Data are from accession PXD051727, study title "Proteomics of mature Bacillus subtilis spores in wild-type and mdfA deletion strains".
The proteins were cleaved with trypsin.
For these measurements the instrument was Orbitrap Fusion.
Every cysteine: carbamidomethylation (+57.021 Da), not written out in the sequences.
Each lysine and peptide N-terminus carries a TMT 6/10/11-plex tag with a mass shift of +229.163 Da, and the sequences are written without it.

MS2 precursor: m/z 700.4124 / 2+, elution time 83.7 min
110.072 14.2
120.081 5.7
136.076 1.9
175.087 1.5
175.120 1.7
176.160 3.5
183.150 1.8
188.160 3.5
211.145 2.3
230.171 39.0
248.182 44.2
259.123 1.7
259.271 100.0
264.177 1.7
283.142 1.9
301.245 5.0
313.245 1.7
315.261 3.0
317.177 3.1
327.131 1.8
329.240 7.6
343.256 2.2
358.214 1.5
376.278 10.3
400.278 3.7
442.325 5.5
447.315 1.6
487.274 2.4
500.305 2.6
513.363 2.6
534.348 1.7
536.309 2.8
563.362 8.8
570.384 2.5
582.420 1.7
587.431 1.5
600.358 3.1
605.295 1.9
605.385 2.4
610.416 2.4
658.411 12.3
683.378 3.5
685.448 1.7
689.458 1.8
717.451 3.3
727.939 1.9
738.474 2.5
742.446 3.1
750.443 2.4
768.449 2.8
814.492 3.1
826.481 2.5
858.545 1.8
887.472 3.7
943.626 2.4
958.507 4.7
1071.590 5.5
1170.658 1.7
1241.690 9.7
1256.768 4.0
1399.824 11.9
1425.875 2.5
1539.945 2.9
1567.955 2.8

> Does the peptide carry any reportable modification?
Nope.

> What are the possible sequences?
VLAGFFCK (0.99)

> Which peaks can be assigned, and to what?
376.278,y1 +K
536.309,y2 +C
683.378,y3 +F
887.472,y5 +GF
958.507,y6 +A
1071.590,y7 +L
329.240,b1 +V
442.325,b2 +L
513.363,b3 +A
570.384,b4 +G
717.451,b5 +F
301.245,a1
689.458,a5
1399.824,precursor
120.081,Imm-F
230.171,cleaved tag

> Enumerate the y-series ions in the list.
y1, y2, y3, y5, y6 and y7.

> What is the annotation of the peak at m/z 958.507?
The ion y6 accounts for m/z 958.507: the last 6 residues (AGFFCK), charge 1+.